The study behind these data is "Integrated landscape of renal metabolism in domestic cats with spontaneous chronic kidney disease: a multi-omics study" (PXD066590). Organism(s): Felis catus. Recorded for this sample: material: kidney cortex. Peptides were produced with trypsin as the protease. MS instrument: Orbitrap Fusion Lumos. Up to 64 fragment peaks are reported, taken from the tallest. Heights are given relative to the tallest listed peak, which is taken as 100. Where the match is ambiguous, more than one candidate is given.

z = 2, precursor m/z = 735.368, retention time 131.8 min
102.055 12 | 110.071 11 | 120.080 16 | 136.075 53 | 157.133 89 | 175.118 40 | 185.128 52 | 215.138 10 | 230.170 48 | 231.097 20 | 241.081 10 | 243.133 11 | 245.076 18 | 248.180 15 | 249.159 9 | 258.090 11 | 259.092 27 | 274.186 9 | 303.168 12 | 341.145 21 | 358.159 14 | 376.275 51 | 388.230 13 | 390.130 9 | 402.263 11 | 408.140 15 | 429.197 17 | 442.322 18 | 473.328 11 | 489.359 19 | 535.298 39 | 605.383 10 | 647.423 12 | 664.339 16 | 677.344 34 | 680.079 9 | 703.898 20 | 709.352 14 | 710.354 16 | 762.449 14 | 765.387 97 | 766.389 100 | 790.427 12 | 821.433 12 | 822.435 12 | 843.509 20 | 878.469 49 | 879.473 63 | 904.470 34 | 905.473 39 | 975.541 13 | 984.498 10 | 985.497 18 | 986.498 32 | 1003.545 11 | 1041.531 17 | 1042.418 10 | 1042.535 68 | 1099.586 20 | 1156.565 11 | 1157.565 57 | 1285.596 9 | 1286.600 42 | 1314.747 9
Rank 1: ALEDYITEFNVR
Match confidence: firm
Modified residues: none | Share of listed intensity explained: 36% | Backbone bonds with an ion: 10 of 11 | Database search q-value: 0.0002 | From protein: Complement component C9 (C9, A0ABI8A5A3) | Residues whose order the peaks leave open: A1-L2
What each peak is:
175.118: y1
274.186: y2
388.230: y3
535.298: y4
664.339: y5
765.387: y6
878.469: y7
1041.531: y8
1156.565: y9
1285.596: y10
185.128: b2
429.197: b4
157.133: a2
358.159: int(LED)
390.130: int(EDY-H2O)
408.140: int(EDY)
102.055: imm(E)
120.080: imm(F)
136.075: imm(Y)